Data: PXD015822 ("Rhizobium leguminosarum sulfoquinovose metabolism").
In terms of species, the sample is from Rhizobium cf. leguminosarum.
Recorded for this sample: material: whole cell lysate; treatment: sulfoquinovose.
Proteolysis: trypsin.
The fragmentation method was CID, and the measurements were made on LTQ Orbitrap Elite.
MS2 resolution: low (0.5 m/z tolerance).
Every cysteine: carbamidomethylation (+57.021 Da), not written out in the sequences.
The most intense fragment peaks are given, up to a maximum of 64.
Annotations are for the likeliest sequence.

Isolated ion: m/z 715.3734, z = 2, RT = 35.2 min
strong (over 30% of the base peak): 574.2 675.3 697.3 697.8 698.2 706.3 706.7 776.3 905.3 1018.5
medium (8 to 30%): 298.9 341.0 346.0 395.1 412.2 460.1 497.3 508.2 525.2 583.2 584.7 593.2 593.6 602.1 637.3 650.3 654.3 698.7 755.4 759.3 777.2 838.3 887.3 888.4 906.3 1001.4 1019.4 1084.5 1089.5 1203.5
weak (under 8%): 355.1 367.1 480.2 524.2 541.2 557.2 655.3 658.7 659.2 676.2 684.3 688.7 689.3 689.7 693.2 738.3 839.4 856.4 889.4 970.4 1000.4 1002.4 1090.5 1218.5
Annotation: 346.0 is y3 +GNR, 460.1 is y4 +N, 574.2 is y5 +N, 675.3 is y6 +T, 776.3 is y7 +T, 905.3 is y8 +E, 1018.5 is y9 +L, 1089.5 is y10 +A, 1203.5 is y11 +N, 658.7 is y12^2+ +L, 341.0 is b3 +ILN, 412.2 is b4 +A, 525.2 is b5 +L, 654.3 is b6 +E, 755.4 is b7 +T, 856.4 is b8 +T, 970.4 is b9 +N, 1084.5 is b10 +N, 557.2 is y5-NH3, 759.3 is y7-NH3, 887.3 is y8-H2O, 1000.4 is y9-H2O, 1001.4 is y9-NH3, 395.1 is b4-NH3, 508.2 is b5-NH3, 637.3 is b6-NH3, 738.3 is b7-NH3, 838.3 is b8-H2O, 497.3 is a5, 706.3 is parent-H2O^2+, 655.3 is b6 13C, 676.2 is y6 13C, 777.2 is y7 13C, 906.3 is y8 13C, 1002.4 is y9-NH3 13C, 1019.4 is y9 13C, 1090.5 is y10 13C
Candidate peptides: {"ILNALETTNNGNR": "99%"}
Modified residues: none
Chemical formula: C58H100N20O22
Calculated mass: 1428.7321 Da
Error: +0.1 ppm
Precursor neutral mass: 1428.732 Da
Residues the ladder does not order: G11-R13